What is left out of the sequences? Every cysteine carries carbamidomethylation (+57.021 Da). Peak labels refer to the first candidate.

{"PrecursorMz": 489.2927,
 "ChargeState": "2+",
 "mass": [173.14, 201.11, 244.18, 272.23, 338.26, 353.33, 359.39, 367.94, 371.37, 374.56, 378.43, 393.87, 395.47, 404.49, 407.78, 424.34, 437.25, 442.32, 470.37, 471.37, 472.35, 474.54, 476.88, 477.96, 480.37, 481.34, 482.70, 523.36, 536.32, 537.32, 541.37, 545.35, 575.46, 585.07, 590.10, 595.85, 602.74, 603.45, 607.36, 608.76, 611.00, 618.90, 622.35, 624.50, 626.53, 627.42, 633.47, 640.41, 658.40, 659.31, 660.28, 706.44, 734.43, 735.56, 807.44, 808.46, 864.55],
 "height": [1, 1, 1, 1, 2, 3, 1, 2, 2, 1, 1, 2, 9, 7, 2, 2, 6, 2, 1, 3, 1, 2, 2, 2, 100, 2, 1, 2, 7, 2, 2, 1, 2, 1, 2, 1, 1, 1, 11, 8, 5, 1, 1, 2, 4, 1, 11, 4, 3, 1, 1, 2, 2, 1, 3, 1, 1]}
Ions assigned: 338.26 -> y2 +YR; 437.25 -> y3 +V; 536.32 -> y4 +V; 607.36 -> y5 +A; 706.44 -> y6 +V; 807.44 -> y7 +T; 404.49 -> y7^2; 371.37 -> b4; 442.32 -> b5 +A; 541.37 -> b6 +V; 640.41 -> b7 +V; 395.47 -> y7-H2O^2; 353.33 -> b4-H2O; 424.34 -> b5-H2O; 480.37 -> p-H2O^2; 537.32 -> y4 M+1; 808.46 -> y7 M+1
Interpretation: IGTVAVVYR [high]
PTMs: none; Calculated mass: 976.5706 Da; Precursor mass error: +0.3 ppm; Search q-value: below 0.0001; Precursor neutral mass: 976.571 Da; Residues the ladder does not order: I1-G2, Y8-R9

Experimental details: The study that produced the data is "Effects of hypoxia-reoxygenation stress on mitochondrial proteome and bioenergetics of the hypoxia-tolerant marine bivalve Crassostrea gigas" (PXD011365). Organism: Magallana gigas. The sample: material: gill mitochondria; extract: phosphoprotein-enriched mitochondrial proteins. Cleavage enzyme: trypsin. Low-resolution MS/MS; allow 0.5 m/z on fragment masses.